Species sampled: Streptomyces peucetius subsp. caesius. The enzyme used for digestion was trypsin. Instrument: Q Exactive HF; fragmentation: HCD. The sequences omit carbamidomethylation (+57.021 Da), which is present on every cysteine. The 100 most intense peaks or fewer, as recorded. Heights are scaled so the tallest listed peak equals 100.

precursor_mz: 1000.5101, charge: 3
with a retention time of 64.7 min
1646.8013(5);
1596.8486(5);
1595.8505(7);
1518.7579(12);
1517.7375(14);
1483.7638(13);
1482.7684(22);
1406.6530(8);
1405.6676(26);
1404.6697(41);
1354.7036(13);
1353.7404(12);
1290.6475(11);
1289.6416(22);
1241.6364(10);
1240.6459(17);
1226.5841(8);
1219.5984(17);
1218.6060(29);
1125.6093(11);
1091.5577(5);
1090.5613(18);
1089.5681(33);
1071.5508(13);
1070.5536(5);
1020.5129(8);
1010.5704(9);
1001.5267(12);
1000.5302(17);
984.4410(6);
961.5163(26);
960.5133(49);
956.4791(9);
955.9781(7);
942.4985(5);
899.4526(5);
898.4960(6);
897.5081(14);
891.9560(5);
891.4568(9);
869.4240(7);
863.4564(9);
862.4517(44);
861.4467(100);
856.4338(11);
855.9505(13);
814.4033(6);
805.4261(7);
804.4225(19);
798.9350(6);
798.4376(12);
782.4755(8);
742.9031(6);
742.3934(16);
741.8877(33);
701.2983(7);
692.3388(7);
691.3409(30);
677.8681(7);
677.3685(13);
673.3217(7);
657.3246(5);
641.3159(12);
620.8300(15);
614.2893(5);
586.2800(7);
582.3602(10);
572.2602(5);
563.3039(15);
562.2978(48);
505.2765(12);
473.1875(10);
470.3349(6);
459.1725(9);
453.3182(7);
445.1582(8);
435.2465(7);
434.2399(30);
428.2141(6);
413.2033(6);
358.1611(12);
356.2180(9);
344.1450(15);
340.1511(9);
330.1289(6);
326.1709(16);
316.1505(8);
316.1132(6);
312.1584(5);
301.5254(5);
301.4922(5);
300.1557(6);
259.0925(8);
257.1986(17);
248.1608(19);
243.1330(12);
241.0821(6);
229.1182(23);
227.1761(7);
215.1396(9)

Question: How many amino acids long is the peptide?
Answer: Peptide length = 27 residues.

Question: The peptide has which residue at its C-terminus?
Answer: Lysine (K)

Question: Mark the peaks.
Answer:
ion	m/z
y2 +TK	248.1608
y3 +W	434.2399
y4 +A	505.2765
y5 +G	562.2978
y6 +E	691.3409
y7 +L	804.4225
y8 +G	861.4467
y9 +V	960.5133
y10 +E	1089.5681
y11 +E	1218.6060
y12 +A	1289.6416
y13 +D	1404.6697
y14 +I	1517.7375
y15 +E	1646.8013
b2 +KK	257.1986
b4 +PV	453.3182
b5 +E	582.3602
b7 +SL	782.4755
b8 +D	897.5081
b9 +L	1010.5704
b10 +D	1125.6093
b11 +D	1240.6459
b11^2	620.8300
b12 +L	1353.7404
b12^2	677.3685
b13 +E	1482.7684
b13^2	741.8877
b14 +I	1595.8505
b14^2	798.4376
b15^2 +D	855.9505
b16^2 +A	891.4568
b17^2 +E	955.9781
b18^2 +E	1020.5129
y6-H2O	673.3217
y9-H2O	942.4985
y10-H2O	1071.5508
internal LE-CO	215.1396
internal VE	229.1182
internal EE-H2O	241.0821
internal LE	243.1330
internal EE	259.0925
internal IDA	300.1557
internal DAE	316.1132
internal VES	316.1505
internal PVE	326.1709
internal AEE	330.1289
internal DLE-H2O	340.1511
internal DLD	344.1450
internal LEI	356.2180
internal DLE	358.1611
internal PVES	413.2033
internal DAEE	445.1582
internal DLDD	459.1725
internal DDLE	473.1875
internal PVESLD	641.3159
y3+i	435.2465
y5+i	563.3039
b12^2+i	677.8681
y6+i	692.3388
b13^2+i	742.3934
b14^2+i	798.9350
y7+i	805.4261
y8+i	862.4517
y8+2i	863.4564
b16^2+i	891.9560
b17^2+i	956.4791
y9+i	961.5163
y12+i	1290.6475
y13+i	1405.6676
b13+i	1483.7638
b14+i	1596.8486

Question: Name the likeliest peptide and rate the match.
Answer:
1) KKPVESLDLDDLEIDAEEVGLEGAWTK (99%)